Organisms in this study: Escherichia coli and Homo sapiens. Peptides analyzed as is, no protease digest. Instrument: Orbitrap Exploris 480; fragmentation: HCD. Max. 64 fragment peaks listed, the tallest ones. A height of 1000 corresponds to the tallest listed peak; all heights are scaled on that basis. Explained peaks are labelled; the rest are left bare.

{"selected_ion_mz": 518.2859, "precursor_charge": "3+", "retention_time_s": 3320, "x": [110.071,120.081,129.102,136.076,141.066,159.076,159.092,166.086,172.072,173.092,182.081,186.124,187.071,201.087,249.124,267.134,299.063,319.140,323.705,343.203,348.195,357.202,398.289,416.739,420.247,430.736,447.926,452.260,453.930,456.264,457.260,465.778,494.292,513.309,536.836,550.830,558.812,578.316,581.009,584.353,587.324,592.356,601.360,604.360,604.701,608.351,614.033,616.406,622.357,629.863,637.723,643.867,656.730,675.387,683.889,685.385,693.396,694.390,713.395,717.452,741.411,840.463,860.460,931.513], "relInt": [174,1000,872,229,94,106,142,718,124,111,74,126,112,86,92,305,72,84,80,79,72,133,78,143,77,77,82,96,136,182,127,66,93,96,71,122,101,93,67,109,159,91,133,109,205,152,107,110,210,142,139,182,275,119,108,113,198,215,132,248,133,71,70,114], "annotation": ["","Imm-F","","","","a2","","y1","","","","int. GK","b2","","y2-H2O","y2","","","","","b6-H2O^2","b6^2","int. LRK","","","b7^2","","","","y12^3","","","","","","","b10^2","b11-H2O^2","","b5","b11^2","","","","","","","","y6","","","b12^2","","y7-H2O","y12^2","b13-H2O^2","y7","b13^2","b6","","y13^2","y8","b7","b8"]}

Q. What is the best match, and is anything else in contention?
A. ADLRKEFAGKGLTF, near certain